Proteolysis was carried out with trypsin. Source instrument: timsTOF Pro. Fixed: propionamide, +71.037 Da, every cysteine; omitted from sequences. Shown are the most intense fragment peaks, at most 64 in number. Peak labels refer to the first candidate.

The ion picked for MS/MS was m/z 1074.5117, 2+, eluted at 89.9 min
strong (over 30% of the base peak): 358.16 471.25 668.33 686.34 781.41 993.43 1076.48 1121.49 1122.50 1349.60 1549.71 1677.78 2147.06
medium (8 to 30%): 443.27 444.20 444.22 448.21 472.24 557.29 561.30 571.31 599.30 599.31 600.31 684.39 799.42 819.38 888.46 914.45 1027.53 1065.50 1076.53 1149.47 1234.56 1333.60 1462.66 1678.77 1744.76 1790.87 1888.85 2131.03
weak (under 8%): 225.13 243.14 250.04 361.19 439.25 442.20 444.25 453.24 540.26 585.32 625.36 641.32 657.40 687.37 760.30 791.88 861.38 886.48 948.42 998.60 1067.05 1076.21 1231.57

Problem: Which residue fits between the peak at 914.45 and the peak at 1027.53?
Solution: Here the gap is 113.08, a match for leucine or isoleucine (L/I) with its residue mass of 113.08.

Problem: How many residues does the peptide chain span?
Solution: Its length is 18 residues.

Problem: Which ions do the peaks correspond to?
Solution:
* 225.13 = b2-H2O
* 358.16 = b3
* 361.19 = y3
* 448.21 = y4
* 453.24 = b4-H2O
* 471.25 = b4
* 561.30 = y5
* 571.31 = a5
* 599.30 = b5
* 668.33 = b6-H2O
* 686.34 = b6
* 781.41 = b7-H2O
* 799.42 = b7
* 819.38 = y7
* 914.45 = b8
* 993.43 = y8
* 1027.53 = b9
* 1065.50 = parent-H2O++
* 1121.49 = y9
* 1234.56 = y10
* 1349.60 = y11
* 1462.66 = y12
* 1549.71 = y13
* 1677.78 = y14
* 1790.87 = y15
* 1888.85 = y16-NH3

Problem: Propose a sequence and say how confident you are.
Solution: [Acetyl]-SLDIQSLDIQCEELSDAR (99%)